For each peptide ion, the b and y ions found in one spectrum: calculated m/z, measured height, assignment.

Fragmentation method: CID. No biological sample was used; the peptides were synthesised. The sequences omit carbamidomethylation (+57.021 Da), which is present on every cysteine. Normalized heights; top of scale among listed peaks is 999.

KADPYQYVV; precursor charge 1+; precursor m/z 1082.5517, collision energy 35
    965.473=999 b8
    768.393=555 y6
    866.404=409 b7
    703.341=159 b6
    575.282=69 b5
    883.420=43 y7
    508.277=20 y4
    954.457=13 y8
    315.166=9 b3
    412.219=4 b4
    671.340=3 y5
    380.218=1 y3

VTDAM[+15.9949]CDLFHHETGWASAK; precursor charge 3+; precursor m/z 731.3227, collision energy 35
    996.422=999 y17++
    938.909=307 y16++
    829.873=286 y14++
    692.344=258 y12++
    903.390=249 y15++
    1046.946=135 y18++
    720.367=135 y7
    987.909=123 b17++
    635.802=112 y11++
    849.410=94 y8
    694.253=80 b6
    672.279=74 b11++
    387.187=65 b4
    986.469=65 y9
    534.223=65 b5
    562.268=52 y10++
    562.298=52 y5
    493.738=49 y9++
    1023.428=46 b18++
    316.150=44 b3
    619.320=42 y6
    944.393=38 b16++
    922.365=38 b8
    376.219=25 y4
    749.857=25 y13++
    908.875=25 b15++
    1123.528=23 y10
    809.280=19 b7
    787.324=18 b13++
    425.209=15 y8++
    305.182=14 y3
    310.164=13 y6++
    1069.433=9 b9
    1206.492=8 b10
    1343.551=7 b11
    1270.596=4 y11
    1383.680=3 y12

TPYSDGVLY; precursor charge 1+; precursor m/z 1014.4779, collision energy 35
    720.320=999 b7
    833.404=941 b8
    564.230=271 b5
    816.377=119 y7
    621.251=107 b6
    449.203=74 b4
    653.314=68 y6
    362.171=47 b3
    913.430=41 y8
    295.165=15 y2
    566.282=6 y5
    451.255=4 y4
    394.234=2 y3

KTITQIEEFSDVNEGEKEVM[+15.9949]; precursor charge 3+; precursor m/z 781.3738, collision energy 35
    1089.034=999 b19++
    1039.500=206 b18++
    753.378=118 b13++
    708.323=91 y6
    817.899=81 b14++
    951.409=75 y8
    910.931=73 b16++
    696.356=59 b12++
    974.979=58 b17++
    646.822=52 b11++
    837.366=43 y7
    522.259=41 y4
    651.302=38 y5
    1000.444=31 y17++
    685.424=29 b6
    700.306=25 y12++
    829.349=25 y14++
    846.410=22 b15++
    476.208=19 y8++
    589.309=18 b10++
    943.509=18 b8
    265.122=14 y2
    626.772=14 y11++
    1292.637=14 b11
    1050.477=14 y9
    1391.705=14 b12
    545.793=12 b9++
    572.340=9 b5
    814.467=9 b7
    444.282=9 b4
    1165.504=8 y10
    472.258=7 b8++
    394.164=7 y3
    1177.610=7 b10
    583.256=7 y10++
    885.891=6 y15++
    1252.536=6 y11
    1107.510=5 y19++
    419.187=4 y7++
    343.216=4 b6++
    343.234=4 b3
    326.155=2 y5++
    1505.748=2 b13
    230.150=1 b2
    1820.855=1 b16
    222.644=1 b4++
    1657.690=1 y14
    1948.950=1 b17

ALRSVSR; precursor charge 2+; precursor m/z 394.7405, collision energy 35
    448.251=999 y4
    614.362=818 b6
    175.119=746 y1
    527.330=412 b5
    341.230=299 b3
    185.128=269 b2
    361.219=234 y3
    359.222=217 y6++
    302.680=212 y5++
    262.151=156 y2
    428.262=116 b4
    307.685=91 b6++
    604.353=56 y5
    264.169=30 b5++

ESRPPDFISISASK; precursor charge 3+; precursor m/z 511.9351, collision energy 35
    592.330=999 y6
    505.298=260 y5
    392.214=253 y4
    415.196=151 b7++
    484.258=145 y9++
    471.738=138 b8++
    353.211=129 y7++
    296.669=116 y6++
    426.745=106 y8++
    705.414=105 y7
    659.362=94 y12++
    305.182=67 y3
    829.384=64 b7
    253.153=35 y5++
    682.315=29 b6
    615.312=26 b11++
    187.095=23 b3++
    234.145=23 y2
    694.346=23 b13++
    702.878=22 y13++
    571.796=22 b10++
    373.183=20 b3
    470.236=20 b4
    852.483=16 y8
    284.148=15 b5++
    581.311=12 y11++
    217.082=7 b2
    942.468=6 b8
    147.113=5 y1
    567.289=4 b5
    515.254=1 b9++
    1029.500=1 b9
    1142.584=1 b10
    153.095=1 y3++

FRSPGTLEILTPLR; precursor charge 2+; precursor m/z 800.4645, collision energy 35
    1209.720=999 y11
    712.472=891 y6
    1296.752=858 y12
    888.457=718 b8
    1425.810=453 b13
    1215.673=449 b11
    1114.625=315 b10
    304.177=310 b2
    599.388=308 y5
    841.514=289 y7
    385.256=276 y3
    713.409=275 b13++
    954.598=250 y8
    486.303=248 y4
    1001.541=244 b9
    759.415=204 b7
    391.209=196 b3
    1112.667=184 y10
    1055.646=146 y9
    444.732=144 b8++
    648.880=117 y12++
    726.930=92 y13++
    605.364=54 y11++
    288.203=54 y2
    488.262=53 b4
    557.816=47 b10++
    608.340=45 b11++
    501.274=45 b9++
    646.331=39 b6
    656.867=38 b12++
    545.283=38 b5
    528.327=27 y9++
    421.261=20 y7++
    1312.726=18 b12
    380.211=13 b7++
    1452.853=13 y13
    477.803=3 y8++